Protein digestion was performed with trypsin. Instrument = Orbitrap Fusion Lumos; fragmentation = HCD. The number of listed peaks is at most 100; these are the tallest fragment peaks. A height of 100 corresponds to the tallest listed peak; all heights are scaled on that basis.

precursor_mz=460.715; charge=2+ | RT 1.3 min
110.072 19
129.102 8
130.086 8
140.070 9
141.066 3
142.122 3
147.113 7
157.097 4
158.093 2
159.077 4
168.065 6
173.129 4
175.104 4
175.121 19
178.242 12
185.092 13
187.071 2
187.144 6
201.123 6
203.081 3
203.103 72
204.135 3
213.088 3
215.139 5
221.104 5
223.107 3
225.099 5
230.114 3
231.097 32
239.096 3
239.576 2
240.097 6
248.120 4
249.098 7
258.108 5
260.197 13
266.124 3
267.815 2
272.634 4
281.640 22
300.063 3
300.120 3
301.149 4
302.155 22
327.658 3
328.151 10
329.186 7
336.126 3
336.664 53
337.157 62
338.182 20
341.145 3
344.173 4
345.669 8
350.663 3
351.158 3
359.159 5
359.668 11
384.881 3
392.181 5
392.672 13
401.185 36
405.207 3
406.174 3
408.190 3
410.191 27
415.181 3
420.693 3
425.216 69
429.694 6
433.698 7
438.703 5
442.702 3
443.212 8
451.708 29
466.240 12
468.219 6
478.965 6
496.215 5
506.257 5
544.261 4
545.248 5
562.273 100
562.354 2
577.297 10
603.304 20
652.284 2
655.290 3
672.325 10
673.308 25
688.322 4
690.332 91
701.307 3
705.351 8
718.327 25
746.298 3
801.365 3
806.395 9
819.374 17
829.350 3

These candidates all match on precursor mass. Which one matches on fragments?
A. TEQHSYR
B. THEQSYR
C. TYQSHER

TEQHSYR, choice A. The matched b and y ions number 12 for A, 7 for B and 4 for C.

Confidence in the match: secure, 99%
Marked peaks:
| m/z | ion |
|---|---|
| 562.273 | y4 |
| 690.332 | y5 |
| 203.103 | a2 |
| 425.216 | y3 |
| 337.157 | y5-NH3^2 |
| 336.664 | y5-H2O^2 |
| 401.185 | y6-H2O^2 |
| 231.097 | b2 |
| 451.708 | precursor-H2O^2 |
| 410.191 | y6^2 |
| 673.308 | y5-NH3 |
| 281.640 | y4^2 |
| 338.182 | y2 |
| 110.072 | imm. H |
| 175.121 | y1 |
| 819.374 | y6 |
| 672.325 | y5-H2O |
| 345.669 | y5^2 |
| 240.097 | b4-NH3^2 |
| 468.219 | a4 |
| 496.215 | b4 |
| 225.099 | int HS |
| 545.248 | y4-NH3 |
| 258.108 | int EQ |
| 359.159 | b3 |
| 272.634 | y4-H2O^2 |
| 544.261 | y4-H2O |
| 266.124 | int QH |
| 408.190 | y3-NH3 |
| 213.088 | b2-H2O |
| 341.145 | b3-H2O |
| 801.365 | y6-H2O |
| 230.114 | int EQ-CO |
| 158.093 | y1-NH3 |